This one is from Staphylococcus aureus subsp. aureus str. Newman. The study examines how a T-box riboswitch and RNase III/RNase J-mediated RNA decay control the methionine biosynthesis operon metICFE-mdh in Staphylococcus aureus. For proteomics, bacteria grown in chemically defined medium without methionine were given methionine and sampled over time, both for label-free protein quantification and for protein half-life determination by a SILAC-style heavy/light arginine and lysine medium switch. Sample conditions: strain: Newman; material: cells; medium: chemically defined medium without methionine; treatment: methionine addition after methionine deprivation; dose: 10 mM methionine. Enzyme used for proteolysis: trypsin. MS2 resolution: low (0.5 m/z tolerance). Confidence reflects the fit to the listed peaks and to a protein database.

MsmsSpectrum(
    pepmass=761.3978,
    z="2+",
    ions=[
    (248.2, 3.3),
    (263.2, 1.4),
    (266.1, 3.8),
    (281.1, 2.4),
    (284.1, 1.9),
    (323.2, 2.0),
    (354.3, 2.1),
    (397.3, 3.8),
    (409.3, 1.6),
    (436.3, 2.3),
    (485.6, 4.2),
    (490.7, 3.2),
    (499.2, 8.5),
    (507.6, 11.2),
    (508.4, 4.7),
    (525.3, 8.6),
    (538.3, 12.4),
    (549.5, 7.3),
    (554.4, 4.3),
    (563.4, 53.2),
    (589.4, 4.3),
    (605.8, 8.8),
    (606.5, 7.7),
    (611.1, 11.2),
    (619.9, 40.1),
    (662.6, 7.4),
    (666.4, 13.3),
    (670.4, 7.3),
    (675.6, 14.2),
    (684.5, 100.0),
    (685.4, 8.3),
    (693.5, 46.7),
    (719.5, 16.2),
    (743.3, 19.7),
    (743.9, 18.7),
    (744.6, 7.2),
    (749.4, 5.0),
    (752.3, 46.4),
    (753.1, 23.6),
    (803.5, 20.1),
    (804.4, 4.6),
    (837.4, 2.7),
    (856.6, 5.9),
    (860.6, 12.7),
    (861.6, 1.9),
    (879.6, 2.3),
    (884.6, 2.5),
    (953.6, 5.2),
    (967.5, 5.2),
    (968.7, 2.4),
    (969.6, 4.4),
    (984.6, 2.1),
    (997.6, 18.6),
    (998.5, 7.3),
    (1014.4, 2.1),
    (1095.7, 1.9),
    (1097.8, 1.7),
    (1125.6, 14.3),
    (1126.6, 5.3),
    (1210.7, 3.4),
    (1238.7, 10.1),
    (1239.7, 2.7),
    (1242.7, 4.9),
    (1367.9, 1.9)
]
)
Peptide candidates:
#1 LR(+10.01)EEQHGHQIEK(+8.01)	0.99
Calculated monoisotopic mass: 1520.7815 Da
Error: -0.3 ppm
Matched intensity: 63%
Bonds covered: 10 of 11
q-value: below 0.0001
Protein's organism: Staphylococcus aureus
Neutral mass: 1520.781 Da
Annotation: 263.2: b2-NH3; 266.1: y2-H2O; 397.3: y3; 409.3: b3; 525.3: y4; 538.3: b4; 563.4: b9++; 619.9: b10++; 662.6: y5; 666.4: b5; 684.5: b11++; 719.5: y6; 752.3: precursor-H2O++; 803.5: b6; 804.4: b6 M+1; 856.6: y7; 860.6: b7; 861.6: b7 M+1; 967.5: y8-NH3; 968.7: y8-NH3 M+1; 969.6: a8; 984.6: y8; 997.6: b8; 998.5: b8 M+1; 1125.6: b9; 1126.6: b9 M+1; 1210.7: a10; 1238.7: b10; 1239.7: b10 M+1; 1242.7: y10